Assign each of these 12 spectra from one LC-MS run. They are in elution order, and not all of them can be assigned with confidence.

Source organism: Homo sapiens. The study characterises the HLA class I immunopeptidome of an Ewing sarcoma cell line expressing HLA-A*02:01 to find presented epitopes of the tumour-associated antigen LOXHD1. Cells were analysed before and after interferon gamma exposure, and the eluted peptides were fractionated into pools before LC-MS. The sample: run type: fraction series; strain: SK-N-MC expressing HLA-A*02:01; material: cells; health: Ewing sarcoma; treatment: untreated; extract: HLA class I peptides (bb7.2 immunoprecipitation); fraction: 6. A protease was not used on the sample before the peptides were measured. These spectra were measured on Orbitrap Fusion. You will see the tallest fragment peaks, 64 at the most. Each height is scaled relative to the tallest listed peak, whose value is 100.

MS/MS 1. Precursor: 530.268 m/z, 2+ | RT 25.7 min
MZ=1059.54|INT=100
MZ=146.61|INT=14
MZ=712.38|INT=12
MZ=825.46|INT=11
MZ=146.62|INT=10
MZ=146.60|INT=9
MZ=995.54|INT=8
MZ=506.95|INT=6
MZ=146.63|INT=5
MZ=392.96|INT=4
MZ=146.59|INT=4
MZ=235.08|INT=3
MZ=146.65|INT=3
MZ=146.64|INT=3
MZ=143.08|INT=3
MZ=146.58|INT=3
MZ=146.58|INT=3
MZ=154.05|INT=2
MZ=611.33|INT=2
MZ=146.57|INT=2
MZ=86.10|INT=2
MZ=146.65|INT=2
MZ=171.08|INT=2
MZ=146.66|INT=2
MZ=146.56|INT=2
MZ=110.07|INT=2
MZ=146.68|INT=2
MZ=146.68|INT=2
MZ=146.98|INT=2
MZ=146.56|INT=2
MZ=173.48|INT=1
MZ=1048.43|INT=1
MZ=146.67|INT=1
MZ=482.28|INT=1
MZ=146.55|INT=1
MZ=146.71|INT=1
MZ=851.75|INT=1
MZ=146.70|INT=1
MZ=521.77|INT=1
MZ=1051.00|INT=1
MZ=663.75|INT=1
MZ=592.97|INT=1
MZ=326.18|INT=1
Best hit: SM[+15.9949]ITERHGL, probability 90%
Chemical formula: C43H74N14O15S
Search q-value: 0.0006
Residues whose order the peaks leave open: S1-M2, H7-L9
Fragment ions: 326.18 is y_3 | 482.28 is y_4 | 611.33 is y_5 | 712.38 is y_6 | 825.46 is y_7 | 235.08 is b_2 | 171.08 is b_2-64 | 1059.54 is prec | 86.10 is Imm-L/I | 110.07 is Imm-H

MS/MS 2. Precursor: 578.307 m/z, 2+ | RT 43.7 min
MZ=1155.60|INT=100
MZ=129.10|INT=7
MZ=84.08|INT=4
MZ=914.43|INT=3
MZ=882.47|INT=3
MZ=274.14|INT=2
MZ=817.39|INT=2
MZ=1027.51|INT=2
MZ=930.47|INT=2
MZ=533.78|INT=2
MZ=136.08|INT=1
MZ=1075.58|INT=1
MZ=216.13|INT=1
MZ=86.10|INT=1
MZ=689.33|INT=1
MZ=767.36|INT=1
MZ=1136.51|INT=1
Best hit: KLFDYSKPSA, probability 90%
Chemical formula: C54H82N12O16
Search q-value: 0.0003
Residues whose order the peaks leave open: D4-K7, P8-S9
Fragment ions: 274.14 is y_3 | 767.36 is y_7 | 914.43 is y_8 | 1027.51 is y_9 | 882.47 is b_7 | 533.78 is b_9^2 | 1155.60 is prec | 84.08 is Imm-K-17 | 86.10 is Imm-L/I | 136.08 is Imm-Y

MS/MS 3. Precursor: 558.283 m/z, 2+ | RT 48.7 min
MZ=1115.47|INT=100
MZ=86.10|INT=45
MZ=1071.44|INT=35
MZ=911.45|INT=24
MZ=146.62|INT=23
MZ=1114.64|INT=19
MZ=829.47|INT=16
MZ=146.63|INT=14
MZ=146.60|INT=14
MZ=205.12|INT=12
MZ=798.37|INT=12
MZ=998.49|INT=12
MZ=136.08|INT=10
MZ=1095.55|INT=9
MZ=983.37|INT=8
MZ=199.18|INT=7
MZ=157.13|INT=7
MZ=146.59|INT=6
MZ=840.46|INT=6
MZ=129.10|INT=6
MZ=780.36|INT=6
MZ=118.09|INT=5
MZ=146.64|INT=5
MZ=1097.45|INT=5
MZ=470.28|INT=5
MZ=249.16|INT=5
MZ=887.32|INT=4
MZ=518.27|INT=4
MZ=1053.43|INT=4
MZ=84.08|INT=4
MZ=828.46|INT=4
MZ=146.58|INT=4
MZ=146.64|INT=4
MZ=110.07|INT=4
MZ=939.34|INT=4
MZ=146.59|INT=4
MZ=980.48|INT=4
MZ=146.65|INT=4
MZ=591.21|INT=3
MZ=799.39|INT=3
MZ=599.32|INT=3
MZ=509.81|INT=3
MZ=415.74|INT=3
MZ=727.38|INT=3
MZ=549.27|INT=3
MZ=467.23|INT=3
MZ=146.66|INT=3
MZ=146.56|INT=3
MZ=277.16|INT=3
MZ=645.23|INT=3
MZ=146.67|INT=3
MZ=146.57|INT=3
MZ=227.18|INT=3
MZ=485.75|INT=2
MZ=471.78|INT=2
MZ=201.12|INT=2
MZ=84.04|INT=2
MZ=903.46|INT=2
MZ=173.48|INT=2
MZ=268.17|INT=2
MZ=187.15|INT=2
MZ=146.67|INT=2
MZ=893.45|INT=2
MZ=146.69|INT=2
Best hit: TLDHTTEISV, probability 90%
Chemical formula: C47H78N12O19
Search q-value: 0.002
Residues whose order the peaks leave open: T1-H4, T5-E7
Fragment ions: 118.09 is y_1 | 205.12 is y_2 | 467.23 is b_4 | 798.37 is b_7 | 911.45 is b_8 | 998.49 is b_9 | 780.36 is b_7-18 | 893.45 is b_8-18 | 980.48 is b_9-18 | 187.15 is a_2 | 84.04 is Imm-E-18 | 86.10 is Imm-L/I | 110.07 is Imm-H

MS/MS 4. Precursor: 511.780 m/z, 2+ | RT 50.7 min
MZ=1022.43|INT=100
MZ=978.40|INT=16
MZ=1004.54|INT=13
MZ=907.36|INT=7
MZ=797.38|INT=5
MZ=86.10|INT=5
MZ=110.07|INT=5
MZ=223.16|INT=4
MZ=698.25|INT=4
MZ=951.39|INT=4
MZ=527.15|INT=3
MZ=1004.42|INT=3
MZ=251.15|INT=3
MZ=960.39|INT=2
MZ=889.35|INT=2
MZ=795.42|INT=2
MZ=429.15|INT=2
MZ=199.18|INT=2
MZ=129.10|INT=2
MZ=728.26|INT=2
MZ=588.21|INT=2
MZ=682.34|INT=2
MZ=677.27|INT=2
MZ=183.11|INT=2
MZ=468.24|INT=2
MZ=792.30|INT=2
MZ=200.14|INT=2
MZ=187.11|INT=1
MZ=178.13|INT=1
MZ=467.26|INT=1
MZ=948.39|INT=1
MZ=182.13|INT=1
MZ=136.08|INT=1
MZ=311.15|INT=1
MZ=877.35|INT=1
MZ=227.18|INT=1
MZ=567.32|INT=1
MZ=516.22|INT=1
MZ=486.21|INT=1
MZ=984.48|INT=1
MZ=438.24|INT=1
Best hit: QVLDVKSYA, probability 90%
Chemical formula: C46H75N11O15
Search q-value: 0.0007
Residues whose order the peaks leave open: Q1-V2, K6-Y8
Fragment ions: 468.24 is y_4 | 567.32 is y_5 | 682.34 is y_6 | 795.42 is y_7 | 467.26 is b_8^2 | 438.24 is b_4-18 | 200.14 is a_2 | 86.10 is Imm-L/I | 136.08 is Imm-Y

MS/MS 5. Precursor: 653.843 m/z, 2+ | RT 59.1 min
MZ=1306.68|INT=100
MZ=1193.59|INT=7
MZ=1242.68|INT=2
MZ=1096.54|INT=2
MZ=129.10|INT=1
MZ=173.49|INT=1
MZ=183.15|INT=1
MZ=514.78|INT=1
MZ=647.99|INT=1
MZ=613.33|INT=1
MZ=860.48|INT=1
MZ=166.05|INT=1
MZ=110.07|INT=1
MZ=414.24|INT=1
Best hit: LPSVKEDKMLM[+15.9949], probability 85% / LPSVKEDKM[+15.9949]LM, probability 5%
The doubt is over which residue is modified.
Chemical formula: C56H99N13O18S2
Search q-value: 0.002
Residues whose order the peaks leave open: S3-M9
Fragment ions for the leading candidate: 166.05 is y_1 | 1096.54 is y_9 | 1193.59 is y_10 | 514.78 is b_9^2 | 183.15 is a_2 | 1306.68 is prec

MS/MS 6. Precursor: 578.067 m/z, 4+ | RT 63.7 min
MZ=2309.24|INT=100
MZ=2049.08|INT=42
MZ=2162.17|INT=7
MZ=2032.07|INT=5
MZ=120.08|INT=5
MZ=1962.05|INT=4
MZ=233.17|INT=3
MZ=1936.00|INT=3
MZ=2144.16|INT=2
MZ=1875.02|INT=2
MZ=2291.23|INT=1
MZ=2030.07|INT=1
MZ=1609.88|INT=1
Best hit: FLSSTFKQEERAVRDRNLL, probability 60% / none of these, probability 40%
Fragment ions: 1875.02 is y_15 | 1962.05 is y_16 | 2049.08 is y_17 | 2162.17 is y_18 | 1609.88 is y_13-17 | 2032.07 is y_17-17 | 2144.16 is y_18-18 | 233.17 is a_2 | 2309.24 is prec | 120.08 is Imm-F

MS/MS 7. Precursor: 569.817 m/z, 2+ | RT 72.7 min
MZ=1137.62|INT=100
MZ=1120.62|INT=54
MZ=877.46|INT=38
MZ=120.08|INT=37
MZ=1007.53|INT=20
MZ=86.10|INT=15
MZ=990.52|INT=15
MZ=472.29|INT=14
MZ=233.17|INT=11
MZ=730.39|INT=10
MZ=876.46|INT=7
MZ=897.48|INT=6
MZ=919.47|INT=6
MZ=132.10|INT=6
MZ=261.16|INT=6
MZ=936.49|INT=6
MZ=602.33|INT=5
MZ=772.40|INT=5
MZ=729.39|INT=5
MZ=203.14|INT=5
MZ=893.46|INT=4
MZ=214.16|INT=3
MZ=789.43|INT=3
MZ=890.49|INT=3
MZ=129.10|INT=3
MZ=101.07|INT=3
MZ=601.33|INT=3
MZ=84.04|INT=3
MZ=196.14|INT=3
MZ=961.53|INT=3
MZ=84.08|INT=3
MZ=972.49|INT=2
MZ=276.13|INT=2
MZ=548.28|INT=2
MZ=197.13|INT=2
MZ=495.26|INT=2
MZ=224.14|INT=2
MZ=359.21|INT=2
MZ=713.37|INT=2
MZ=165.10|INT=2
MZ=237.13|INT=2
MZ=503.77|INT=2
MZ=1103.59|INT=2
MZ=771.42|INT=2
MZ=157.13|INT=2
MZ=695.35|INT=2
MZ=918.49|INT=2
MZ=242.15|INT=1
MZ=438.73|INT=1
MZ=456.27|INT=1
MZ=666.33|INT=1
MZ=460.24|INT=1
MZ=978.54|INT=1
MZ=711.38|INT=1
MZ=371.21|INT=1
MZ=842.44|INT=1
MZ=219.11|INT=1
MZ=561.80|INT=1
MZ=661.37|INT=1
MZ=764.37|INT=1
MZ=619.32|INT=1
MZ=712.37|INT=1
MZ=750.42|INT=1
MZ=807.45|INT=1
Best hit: QLFKGSQFAI, probability 99%
Chemical formula: C54H83N13O14
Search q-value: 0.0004
Residues whose order the peaks leave open: Q1-L2, K4-S6
Fragment ions: 132.10 is y_1 | 203.14 is y_2 | 750.42 is y_7 | 897.48 is y_8 | 242.15 is b_2 | 661.37 is b_6 | 789.43 is b_7 | 936.49 is b_8 | 1007.53 is b_9 | 224.14 is b_2-18 | 371.21 is b_3-18 | 771.42 is b_7-18 | 772.40 is b_7-17 | 918.49 is b_8-18 | 919.47 is b_8-17 | 460.24 is b_8-17^2 | 495.26 is b_9-18^2 | 101.07 is a_1 | 214.16 is a_2 | 84.04 is Imm-Q-17 | 84.08 is Imm-K-17 | 86.10 is Imm-L/I | 120.08 is Imm-F
Likely also present: FLFQEPRSI, charge 2, m/z 568.81; its peaks: 261.16 is b_2 | 472.29 is y_4 | 601.33 is y_5 | 729.39 is y_6 | 876.46 is y_7

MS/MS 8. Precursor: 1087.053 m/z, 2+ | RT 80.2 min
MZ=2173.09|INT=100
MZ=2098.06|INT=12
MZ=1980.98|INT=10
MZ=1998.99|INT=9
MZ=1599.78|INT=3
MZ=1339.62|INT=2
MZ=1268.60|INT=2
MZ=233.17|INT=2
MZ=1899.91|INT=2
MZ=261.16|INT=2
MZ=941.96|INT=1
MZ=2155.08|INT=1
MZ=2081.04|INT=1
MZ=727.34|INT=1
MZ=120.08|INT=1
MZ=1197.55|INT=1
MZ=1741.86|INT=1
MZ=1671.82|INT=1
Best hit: FLAPSYIHEVQENAAAGTVVG, probability 90%
Chemical formula: C98H149N25O31
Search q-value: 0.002
Residues whose order the peaks leave open: F1-L2, A3-A14, G17-T18
Fragment ions: 261.16 is b_2 | 1599.78 is b_14 | 1741.86 is b_16 | 1899.91 is b_18 | 1998.99 is b_19 | 2098.06 is b_20 | 1980.98 is b_19-18 | 2081.04 is b_20-17 | 233.17 is a_2 | 2173.09 is prec | 727.34 is internal PSYIHE | 120.08 is Imm-F

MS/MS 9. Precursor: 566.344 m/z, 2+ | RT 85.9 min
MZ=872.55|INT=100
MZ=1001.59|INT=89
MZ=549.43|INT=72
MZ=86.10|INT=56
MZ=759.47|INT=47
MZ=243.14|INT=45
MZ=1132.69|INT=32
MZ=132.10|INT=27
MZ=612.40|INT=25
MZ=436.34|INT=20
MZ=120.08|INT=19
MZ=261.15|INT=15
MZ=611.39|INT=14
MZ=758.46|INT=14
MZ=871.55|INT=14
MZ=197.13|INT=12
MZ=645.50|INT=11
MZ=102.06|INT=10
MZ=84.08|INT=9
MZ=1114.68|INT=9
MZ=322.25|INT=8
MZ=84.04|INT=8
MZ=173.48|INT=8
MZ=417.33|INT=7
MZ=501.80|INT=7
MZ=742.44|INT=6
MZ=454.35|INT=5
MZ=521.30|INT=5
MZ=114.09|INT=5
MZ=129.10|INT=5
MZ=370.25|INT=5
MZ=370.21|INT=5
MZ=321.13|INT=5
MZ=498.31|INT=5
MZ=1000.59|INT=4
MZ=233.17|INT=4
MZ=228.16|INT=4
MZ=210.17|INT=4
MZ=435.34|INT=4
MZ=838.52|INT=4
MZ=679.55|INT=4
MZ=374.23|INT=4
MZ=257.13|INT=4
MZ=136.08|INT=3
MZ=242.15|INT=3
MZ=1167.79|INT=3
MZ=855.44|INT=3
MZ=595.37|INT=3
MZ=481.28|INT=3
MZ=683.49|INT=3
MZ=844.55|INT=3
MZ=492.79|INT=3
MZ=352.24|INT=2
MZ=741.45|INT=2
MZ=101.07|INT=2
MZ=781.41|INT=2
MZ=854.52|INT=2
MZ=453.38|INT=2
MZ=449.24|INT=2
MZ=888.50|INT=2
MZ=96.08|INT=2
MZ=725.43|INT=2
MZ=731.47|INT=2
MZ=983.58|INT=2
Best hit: KLQQIFIEL, probability 50% / KLQQLFIEL, probability 50%
Leucine and isoleucine cannot be told apart here.
Fragment ions for the leading candidate: 132.10 is y_1 | 261.15 is y_2 | 374.23 is y_3 | 521.30 is y_4 | 370.25 is b_3 | 498.31 is b_4 | 611.39 is b_5 | 758.46 is b_6 | 871.55 is b_7 | 1000.59 is b_8 | 114.09 is y_1-18 | 243.14 is y_2-18 | 352.24 is b_3-18 | 481.28 is b_4-17 | 854.52 is b_7-17 | 370.21 is internal LQQ | 84.04 is Imm-E-18 | 84.08 is Imm-K-17 | 86.10 is Imm-L/I | 101.07 is Imm-Q | 102.06 is Imm-E | 120.08 is Imm-F

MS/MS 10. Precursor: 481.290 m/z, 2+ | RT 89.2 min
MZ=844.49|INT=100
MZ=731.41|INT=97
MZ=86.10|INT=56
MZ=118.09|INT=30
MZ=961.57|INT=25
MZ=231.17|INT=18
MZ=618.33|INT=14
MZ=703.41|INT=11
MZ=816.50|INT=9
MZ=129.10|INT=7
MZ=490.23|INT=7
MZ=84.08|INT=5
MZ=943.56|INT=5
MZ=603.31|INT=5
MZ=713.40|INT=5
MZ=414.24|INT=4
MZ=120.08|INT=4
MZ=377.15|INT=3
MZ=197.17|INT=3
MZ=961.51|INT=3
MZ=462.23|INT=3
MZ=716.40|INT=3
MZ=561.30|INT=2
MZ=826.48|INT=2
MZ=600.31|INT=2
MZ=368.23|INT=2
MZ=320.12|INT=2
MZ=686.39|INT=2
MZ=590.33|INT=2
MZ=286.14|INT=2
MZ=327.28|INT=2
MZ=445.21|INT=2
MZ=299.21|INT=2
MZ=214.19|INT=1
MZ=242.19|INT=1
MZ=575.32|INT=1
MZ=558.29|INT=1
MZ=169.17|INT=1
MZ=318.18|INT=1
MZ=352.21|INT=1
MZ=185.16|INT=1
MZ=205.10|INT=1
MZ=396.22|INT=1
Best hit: KLGDFGLLV, probability 99%
Chemical formula: C46H76N10O12
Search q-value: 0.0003
Residues whose order the peaks leave open: K1-L2
Fragment ions: 118.09 is y_1 | 231.17 is y_2 | 242.19 is b_2 | 299.21 is b_3 | 414.24 is b_4 | 561.30 is b_5 | 618.33 is b_6 | 731.41 is b_7 | 844.49 is b_8 | 396.22 is b_4-18 | 600.31 is b_6-18 | 713.40 is b_7-18 | 826.48 is b_8-18 | 214.19 is a_2 | 590.33 is a_6 | 703.41 is a_7 | 816.50 is a_8 | 961.57 is prec | 205.10 is internal FG | 286.14 is internal LGD | 318.18 is internal FGL | 320.12 is internal GDF | 377.15 is internal GDFG | 86.10 is Imm-L/I | 120.08 is Imm-F

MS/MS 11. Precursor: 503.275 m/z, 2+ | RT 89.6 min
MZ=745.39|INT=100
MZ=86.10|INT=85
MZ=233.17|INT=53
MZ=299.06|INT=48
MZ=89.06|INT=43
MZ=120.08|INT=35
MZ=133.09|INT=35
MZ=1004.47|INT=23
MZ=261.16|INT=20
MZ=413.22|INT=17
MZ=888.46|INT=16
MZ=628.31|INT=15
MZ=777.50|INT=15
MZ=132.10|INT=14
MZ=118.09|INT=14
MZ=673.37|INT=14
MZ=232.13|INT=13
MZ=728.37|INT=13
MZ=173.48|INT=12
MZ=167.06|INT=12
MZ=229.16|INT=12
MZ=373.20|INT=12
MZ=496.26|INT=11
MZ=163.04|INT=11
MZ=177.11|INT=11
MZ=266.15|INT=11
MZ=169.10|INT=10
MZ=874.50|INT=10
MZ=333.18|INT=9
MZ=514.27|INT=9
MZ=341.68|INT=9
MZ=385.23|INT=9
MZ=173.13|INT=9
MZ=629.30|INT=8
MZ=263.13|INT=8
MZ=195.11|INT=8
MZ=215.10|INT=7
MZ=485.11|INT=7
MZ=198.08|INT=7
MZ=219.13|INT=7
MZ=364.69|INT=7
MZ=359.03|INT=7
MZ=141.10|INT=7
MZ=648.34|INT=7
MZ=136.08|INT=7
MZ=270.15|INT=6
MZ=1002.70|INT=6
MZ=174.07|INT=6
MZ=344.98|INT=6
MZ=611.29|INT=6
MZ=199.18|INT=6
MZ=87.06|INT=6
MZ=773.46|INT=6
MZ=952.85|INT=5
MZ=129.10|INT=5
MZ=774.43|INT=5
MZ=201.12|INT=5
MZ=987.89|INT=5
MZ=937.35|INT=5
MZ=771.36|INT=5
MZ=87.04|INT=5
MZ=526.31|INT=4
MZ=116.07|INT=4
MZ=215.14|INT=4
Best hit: FIPPAFTNV, probability 99%
Chemical formula: C50H72N10O12
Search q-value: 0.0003
Residues whose order the peaks leave open: F1-I2, P4-A5
Fragment ions: 118.09 is y_1 | 232.13 is y_2 | 333.18 is y_3 | 648.34 is y_6 | 745.39 is y_7 | 261.16 is b_2 | 526.31 is b_5 | 673.37 is b_6 | 774.43 is b_7 | 888.46 is b_8 | 215.10 is y_2-17 | 728.37 is y_7-17 | 233.17 is a_2 | 141.10 is internal PA-28 | 169.10 is internal PA | 195.11 is internal PP | 266.15 is internal PPA | 413.22 is internal PPAF | 514.27 is internal PPAFT | 628.31 is internal PPAFTN | 86.10 is Imm-L/I | 87.06 is Imm-N | 120.08 is Imm-F

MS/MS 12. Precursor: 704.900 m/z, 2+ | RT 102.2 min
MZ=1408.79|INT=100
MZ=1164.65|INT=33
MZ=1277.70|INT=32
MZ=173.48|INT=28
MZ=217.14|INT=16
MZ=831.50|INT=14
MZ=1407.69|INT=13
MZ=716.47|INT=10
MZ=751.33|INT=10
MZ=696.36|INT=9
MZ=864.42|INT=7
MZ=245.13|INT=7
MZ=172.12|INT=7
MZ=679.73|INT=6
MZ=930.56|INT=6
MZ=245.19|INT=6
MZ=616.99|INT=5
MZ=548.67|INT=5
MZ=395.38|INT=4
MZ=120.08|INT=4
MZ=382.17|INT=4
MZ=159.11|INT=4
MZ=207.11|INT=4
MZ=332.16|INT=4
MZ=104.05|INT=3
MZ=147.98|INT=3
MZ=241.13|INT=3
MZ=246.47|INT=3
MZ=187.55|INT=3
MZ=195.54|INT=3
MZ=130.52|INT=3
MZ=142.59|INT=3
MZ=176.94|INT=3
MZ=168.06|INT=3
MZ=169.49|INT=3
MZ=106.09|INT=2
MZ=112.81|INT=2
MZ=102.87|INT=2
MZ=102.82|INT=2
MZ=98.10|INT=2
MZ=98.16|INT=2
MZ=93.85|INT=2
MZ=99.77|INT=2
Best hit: MLSFVDTRTLLL, probability 99%
Chemical formula: C64H109N15O18S
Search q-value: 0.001
Residues whose order the peaks leave open: M1-L2, T7-L10
Fragment ions: 245.19 is y_2 | 716.47 is y_6 | 831.50 is y_7 | 930.56 is y_8 | 1164.65 is y_10 | 245.13 is b_2 | 332.16 is b_3 | 1277.70 is b_11 | 217.14 is a_2 | 1408.79 is prec | 104.05 is Imm-M | 120.08 is Imm-F